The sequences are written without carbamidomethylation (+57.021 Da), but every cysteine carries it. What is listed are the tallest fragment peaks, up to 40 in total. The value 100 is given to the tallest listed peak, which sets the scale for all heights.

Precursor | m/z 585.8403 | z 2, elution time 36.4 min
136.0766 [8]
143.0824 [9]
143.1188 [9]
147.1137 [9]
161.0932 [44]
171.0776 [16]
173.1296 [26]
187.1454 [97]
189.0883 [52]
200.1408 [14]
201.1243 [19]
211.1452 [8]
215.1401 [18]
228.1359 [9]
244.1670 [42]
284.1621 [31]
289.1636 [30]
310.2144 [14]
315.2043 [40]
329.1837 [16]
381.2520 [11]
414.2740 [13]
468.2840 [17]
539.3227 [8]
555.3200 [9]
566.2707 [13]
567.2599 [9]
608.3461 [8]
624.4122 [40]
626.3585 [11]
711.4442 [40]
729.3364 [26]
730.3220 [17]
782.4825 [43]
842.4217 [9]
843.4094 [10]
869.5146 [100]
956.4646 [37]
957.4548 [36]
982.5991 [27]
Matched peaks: {"147.1137": "y(1)", "244.1670": "y(2)", "315.2043": "y(3)", "414.2740": "y(4)", "624.4122": "y(6)", "711.4442": "y(7)", "782.4825": "y(8)", "869.5146": "y(9)", "982.5991": "y(10)", "189.0883": "b(2)", "171.0776": "b(2)-H2O", "284.1621": "b(3)-H2O", "161.0932": "a(2)", "173.1296": "internal SL-CO", "201.1243": "internal SL", "211.1452": "internal PL", "310.2144": "internal PLV", "381.2520": "internal PLVA"}
Candidate: TSLSASPLVAPK, probability 99%
Modified residues: none
Molecular formula: C52H91N13O17
Calculated mass: 1169.6656 Da
Intensity explained: 58%
Cleavages seen: 9 of 11
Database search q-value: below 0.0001
Precursor neutral mass: 1169.666 Da
Residues whose order the peaks leave open: T1-S2, P7-L8

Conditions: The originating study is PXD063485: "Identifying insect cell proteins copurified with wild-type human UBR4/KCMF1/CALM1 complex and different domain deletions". The sample material stems from Trichoplusia ni. Complexes overexpressed in High Five cells, purified by HisTrap and size-exclusion chromatography; in-solution urea denaturation, DTT/IAA, digestion with trypsin, LysC or AspN (semi-specific N-terminal search); Orbitrap Exploris 480. Sample conditions: strain: High Five cells; material: purified recombinant human UBR4/KCMF1/CALM1 complex with copurified insect proteins; extract: HisTrap affinity and size-exclusion purification. Peptides were produced with trypsin as the protease. The spectra come from Orbitrap Exploris 480, and fragmentation was by HCD.